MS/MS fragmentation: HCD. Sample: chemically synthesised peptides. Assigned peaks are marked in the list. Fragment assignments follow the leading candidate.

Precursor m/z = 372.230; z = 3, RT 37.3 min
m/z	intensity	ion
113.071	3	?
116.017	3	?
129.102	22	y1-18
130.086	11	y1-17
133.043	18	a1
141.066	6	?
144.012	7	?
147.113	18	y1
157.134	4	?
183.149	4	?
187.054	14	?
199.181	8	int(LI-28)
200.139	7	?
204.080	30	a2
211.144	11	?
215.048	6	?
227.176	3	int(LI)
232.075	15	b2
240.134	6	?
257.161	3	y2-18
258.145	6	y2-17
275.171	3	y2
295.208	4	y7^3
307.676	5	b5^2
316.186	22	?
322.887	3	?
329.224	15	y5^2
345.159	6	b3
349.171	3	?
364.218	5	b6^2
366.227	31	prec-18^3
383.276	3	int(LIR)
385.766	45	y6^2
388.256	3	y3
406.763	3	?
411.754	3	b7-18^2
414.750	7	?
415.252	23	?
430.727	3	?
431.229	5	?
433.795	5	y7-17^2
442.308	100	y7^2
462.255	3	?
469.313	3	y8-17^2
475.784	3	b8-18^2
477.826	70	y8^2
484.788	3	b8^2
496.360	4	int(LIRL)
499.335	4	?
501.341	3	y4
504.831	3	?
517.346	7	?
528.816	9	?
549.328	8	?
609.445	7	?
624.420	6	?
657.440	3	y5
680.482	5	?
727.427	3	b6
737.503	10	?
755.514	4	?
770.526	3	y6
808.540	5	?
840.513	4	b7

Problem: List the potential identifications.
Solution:
1. C(cam)ALIRLLQK	99%